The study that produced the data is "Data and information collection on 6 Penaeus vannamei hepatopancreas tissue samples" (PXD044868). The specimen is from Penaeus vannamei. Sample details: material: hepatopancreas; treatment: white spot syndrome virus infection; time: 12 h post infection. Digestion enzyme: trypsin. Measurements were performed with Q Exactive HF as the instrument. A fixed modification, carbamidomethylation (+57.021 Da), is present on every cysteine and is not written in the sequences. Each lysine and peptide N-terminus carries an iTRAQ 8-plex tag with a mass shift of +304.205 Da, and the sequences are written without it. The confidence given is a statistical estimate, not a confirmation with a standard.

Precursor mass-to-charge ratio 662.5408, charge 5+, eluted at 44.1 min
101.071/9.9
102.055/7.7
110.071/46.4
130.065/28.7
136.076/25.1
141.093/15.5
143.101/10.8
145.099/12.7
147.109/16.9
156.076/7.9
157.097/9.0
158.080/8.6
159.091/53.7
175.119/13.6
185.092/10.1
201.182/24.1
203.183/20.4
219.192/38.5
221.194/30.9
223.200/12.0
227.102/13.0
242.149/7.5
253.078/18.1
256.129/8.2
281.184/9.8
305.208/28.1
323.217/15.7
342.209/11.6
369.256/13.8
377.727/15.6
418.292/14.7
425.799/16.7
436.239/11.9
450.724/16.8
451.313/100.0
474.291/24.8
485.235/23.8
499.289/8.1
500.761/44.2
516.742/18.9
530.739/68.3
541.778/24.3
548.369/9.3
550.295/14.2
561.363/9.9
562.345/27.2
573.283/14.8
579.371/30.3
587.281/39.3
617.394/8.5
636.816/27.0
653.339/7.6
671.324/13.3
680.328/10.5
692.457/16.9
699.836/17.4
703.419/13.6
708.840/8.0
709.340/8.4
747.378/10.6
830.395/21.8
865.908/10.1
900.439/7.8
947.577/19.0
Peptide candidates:
  GHAASGDCIVSGWGALTEGGSSPSALQK (prob. 90%)
Modifications: only the fixed ones
Elemental formula: C127[13C]14H226N40[15N]2O47S
Calculated monoisotopic mass: 3307.6717 Da
Bond coverage: 13 of 27
Cleavage: one end was not made by the enzyme
Residues the ladder does not order: G1-H2, A3-D7, W13-G14, L16-S22, P23-A25
Peak annotations: 451.313 [y1]; 579.371 [y2]; 692.457 [y3]; 947.577 [y6]; 474.291 [y6^2]; 499.289 [b2]; 900.439 [b7]; 450.724 [b7^2]; 530.739 [b8^2]; 587.281 [b9^2]; 636.816 [b10^2]; 680.328 [b11^2]; 708.840 [b12^2]; 830.395 [b14^2]; 865.908 [b15^2]; 561.363 [y2-18]; 562.345 [y2-17]; 671.324 [b11-18^2]; 699.836 [b12-18^2]; 157.097 [internal SP-28]; 185.092 [internal SP]; 242.149 [internal LQ]; 256.129 [internal PSA]; 101.071 [imm. Q]; 102.055 [imm. E]; 110.071 [imm. H]; 159.091 [imm. W]; 305.208 [whole tag]; 709.340 [b12^2 isotope]